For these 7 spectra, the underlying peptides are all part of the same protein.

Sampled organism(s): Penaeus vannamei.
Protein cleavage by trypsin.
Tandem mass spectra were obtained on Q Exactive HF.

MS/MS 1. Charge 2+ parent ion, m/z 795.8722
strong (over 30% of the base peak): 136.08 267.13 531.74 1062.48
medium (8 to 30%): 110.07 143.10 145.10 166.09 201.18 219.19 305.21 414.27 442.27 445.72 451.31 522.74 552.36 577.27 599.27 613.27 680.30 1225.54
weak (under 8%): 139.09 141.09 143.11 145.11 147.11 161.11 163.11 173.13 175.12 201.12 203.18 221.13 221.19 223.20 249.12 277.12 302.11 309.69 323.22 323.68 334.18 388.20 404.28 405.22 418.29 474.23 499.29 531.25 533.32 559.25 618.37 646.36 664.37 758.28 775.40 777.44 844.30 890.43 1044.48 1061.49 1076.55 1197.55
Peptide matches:
#1 [iTRAQ8plex]-HGFEDGDYVTF, probability 99%
Peak annotations: 110.07 (Imm-H); 136.08 (Imm-Y); 166.09 (y_1); 173.13 (VT-28 internal); 201.12 (VT internal); 249.12 (y_2-18); 267.13 (y_2); 277.12 (FE internal); 414.27 (a_1); 442.27 (b_1); 445.72 (b_5^2); 474.23 (b_6^2); 499.29 (b_2); 522.74 (b_7-18^2); 531.74 (b_7^2); 613.27 (b_8^2); 618.37 (a_3); 646.36 (b_3); 775.40 (b_4); 890.43 (b_5); 1044.48 (b_7-18); 1062.48 (b_7); 1225.54 (b_8)

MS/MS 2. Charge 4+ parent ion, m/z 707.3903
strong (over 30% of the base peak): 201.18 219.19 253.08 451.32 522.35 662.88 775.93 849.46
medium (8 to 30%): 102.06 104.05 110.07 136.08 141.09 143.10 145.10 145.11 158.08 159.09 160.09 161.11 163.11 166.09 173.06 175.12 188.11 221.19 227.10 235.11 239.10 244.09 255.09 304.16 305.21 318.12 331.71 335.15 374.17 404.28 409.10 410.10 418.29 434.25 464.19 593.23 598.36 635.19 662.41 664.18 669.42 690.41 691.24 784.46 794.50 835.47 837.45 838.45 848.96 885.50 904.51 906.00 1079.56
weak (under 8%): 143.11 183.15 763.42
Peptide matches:
#1 [iTRAQ8plex]-EESIK[iTRAQ8plex]EPEFIMTDFAK[iTRAQ8plex], probability 99%
Peak annotations: 102.06 (Imm-E); 104.05 (Imm-M); 374.17 (PEF internal); 434.25 (b_1); 451.32 (y_1); 522.35 (y_2); 598.36 (b_5^2); 662.88 (b_6^2); 669.42 (y_3); 775.93 (b_8^2); 784.46 (y_4); 849.46 (b_9^2); 885.50 (y_5); 906.00 (b_10^2); 1079.56 (b_13^2)

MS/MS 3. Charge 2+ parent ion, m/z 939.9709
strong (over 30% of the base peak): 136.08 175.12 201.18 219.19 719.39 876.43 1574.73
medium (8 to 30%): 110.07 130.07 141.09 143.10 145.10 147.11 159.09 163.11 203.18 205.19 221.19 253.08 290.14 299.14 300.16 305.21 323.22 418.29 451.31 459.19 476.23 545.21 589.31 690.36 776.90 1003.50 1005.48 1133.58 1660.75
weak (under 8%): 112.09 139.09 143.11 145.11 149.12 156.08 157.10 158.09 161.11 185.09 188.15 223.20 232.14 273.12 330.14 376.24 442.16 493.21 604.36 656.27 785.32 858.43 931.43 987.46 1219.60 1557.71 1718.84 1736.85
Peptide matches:
#1 YYDK[iTRAQ8plex]EWTLWDR, probability 99%
Peak annotations: 112.09 (Imm-R-17); 136.08 (Imm-Y); 158.09 (y_1-17); 159.09 (Imm-W); 175.12 (y_1); 273.12 (y_2-17); 290.14 (y_2); 299.14 (a_2); 442.16 (b_3); 459.19 (y_3-17); 476.23 (y_3); 589.31 (y_4); 690.36 (y_5); 719.39 (y_8^2); 776.90 (y_9^2); 858.43 (y_10^2); 876.43 (y_6); 987.46 (y_7-18); 1003.50 (b_5); 1005.48 (y_7)

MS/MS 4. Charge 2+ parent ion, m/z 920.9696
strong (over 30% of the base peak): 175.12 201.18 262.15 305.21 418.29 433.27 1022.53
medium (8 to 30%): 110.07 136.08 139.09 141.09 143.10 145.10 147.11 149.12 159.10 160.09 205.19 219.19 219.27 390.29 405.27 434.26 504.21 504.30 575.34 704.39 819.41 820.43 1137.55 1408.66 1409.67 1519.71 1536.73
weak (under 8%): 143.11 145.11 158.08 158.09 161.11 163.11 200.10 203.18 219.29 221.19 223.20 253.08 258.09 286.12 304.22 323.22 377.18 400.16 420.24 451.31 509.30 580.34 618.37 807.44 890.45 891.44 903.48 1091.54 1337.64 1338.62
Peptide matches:
#1 [iTRAQ8plex]-QAAEN[Deamidated]AAQYLVDSR, probability 99%
Peak annotations: 136.08 (Imm-Y); 158.09 (y_1-17); 175.12 (y_1); 262.15 (y_2); 377.18 (y_3); 405.27 (a_1); 433.27 (b_1); 504.30 (b_2); 575.34 (b_3); 704.39 (b_4); 819.41 (b_5); 890.45 (b_6); 1022.53 (y_9); 1137.55 (y_10); 1337.64 (y_12); 1408.66 (y_13); 1409.67 (y_13 isotope)

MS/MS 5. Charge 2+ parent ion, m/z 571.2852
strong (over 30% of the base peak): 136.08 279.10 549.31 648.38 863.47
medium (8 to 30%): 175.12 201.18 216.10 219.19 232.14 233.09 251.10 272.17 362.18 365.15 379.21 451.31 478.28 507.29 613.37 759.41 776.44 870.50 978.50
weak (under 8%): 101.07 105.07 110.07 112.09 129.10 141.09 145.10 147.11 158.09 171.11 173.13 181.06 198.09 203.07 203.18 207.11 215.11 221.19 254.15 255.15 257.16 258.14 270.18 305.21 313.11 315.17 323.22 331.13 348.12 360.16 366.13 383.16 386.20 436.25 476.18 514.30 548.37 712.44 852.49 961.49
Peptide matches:
#1 YDSQVAVFGR, probability 99%
Peak annotations: 101.07 (Imm-Q); 112.09 (Imm-R-17); 136.08 (Imm-Y); 158.09 (y_1-17); 171.11 (VA internal); 175.12 (y_1); 198.09 (SQ-18 internal); 203.07 (DS internal); 215.11 (y_2-17); 216.10 (SQ internal); 232.14 (y_2); 251.10 (a_2); 270.18 (VAV internal); 279.10 (b_2); 313.11 (DSQ-18 internal); 315.17 (SQV internal); 331.13 (DSQ internal); 348.12 (b_3-18); 362.18 (y_3-17); 366.13 (b_3); 379.21 (y_3); 386.20 (SQVA internal); 476.18 (b_4-18); 478.28 (y_4); 549.31 (y_5); 648.38 (y_6); 759.41 (y_7-17); 776.44 (y_7); 863.47 (y_8); 978.50 (y_9)

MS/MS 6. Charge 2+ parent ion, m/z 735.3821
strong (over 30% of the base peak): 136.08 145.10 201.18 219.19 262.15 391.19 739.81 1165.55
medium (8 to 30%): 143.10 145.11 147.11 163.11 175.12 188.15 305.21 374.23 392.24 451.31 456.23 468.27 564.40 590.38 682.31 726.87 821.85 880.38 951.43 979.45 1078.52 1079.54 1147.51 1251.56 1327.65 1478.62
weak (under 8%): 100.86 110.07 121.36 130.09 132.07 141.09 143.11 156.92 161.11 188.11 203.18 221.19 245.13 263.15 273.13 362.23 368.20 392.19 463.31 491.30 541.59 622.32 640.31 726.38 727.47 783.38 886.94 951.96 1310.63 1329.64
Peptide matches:
#1 [iTRAQ8plex]-SVVTC[Carbamidomethyl]LDESR, probability 99%
Peak annotations: 175.12 (y_1); 245.13 (y_2-17); 262.15 (y_2); 391.19 (y_3); 392.24 (b_1); 463.31 (a_2); 491.30 (b_2); 590.38 (b_3); 726.38 (p-18^2); 726.87 (p-17^2); 880.38 (y_7); 979.45 (y_8); 1078.52 (y_9)

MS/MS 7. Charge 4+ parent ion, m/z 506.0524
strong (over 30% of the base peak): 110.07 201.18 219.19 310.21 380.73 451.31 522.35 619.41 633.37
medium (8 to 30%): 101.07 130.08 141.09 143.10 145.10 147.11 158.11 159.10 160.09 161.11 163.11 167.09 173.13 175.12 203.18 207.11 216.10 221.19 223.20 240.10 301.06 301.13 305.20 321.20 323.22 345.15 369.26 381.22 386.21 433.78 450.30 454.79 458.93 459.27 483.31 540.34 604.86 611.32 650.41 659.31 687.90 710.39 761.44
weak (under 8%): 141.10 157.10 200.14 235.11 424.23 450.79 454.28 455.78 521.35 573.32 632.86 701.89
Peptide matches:
#1 [iTRAQ8plex]-K[iTRAQ8plex]EVNEGHPAK[iTRAQ8plex], probability 99%
Peak annotations: 110.07 (Imm-H); 310.21 (y_3^2); 369.26 (b_1^2); 433.78 (b_2^2); 451.31 (y_1); 483.31 (b_3^2); 522.35 (y_2); 540.34 (b_4^2); 604.86 (b_5^2); 619.41 (y_3); 633.37 (b_6^2); 701.89 (b_7^2)

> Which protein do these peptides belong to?
E1 ubiquitin-activating enzyme (C7M84_022108, A0A423U7J2).

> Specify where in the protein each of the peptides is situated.
SVVTCLDESR (190-199), HGFEDGDYVTF (200-210), EESIKEPEFIMTDFAK (267-282), KEVNEGHPAK (323-332), YDSQVAVFGR (409-418), QAAENAAQYLVDSR (616-629), YYDKEWTLWDR (905-915).

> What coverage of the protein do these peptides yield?
Of 1012 residues, they cover 82 (8%).